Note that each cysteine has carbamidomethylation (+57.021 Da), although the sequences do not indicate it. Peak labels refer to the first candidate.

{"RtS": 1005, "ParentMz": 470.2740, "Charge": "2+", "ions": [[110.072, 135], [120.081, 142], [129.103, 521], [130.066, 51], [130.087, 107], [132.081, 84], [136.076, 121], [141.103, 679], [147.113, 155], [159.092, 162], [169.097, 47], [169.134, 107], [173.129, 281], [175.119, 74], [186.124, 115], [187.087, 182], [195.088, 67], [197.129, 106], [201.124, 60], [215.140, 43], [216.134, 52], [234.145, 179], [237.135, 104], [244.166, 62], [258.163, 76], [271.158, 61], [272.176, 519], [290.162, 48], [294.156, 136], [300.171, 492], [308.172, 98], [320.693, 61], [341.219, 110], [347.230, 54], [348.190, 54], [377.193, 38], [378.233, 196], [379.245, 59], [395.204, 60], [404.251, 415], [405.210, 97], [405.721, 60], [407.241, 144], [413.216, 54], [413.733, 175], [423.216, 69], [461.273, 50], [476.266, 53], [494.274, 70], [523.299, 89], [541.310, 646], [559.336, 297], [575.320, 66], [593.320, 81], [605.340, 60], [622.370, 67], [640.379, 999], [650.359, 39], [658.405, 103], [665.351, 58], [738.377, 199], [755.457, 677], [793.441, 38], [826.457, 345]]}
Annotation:
Imm-H 110.072
y1-H2O 129.103
y1-NH3 130.087
y1 147.113
y2-H2O 216.134
y2 234.145
y5++ 271.158
y3 347.230
parent-H2O++ 461.273
y5-H2O 523.299
y5 541.310
b5 593.320
b7 793.441
Plausible peptides:
1) ERIGHISK | 0.60
2) HGNKGVISK | 0.05
Observed mass: 938.533 Da

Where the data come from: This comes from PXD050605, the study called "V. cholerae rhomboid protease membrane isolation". Taxonomy: Vibrio cholerae O1 biovar El Tor str. N16961. Cells lysed by French Press, membranes pelleted by ultracentrifugation, SDS-PAGE gel cut into 10 bands, in-gel trypsin digestion, nanoLC-MS/MS on Orbitrap Fusion Lumos, data-dependent acquisition. Sample conditions: strain: N16961; material: membrane fraction; fraction: gel band 10. Enzymatic digestion was performed using trypsin. These spectra were measured on Orbitrap Fusion Lumos.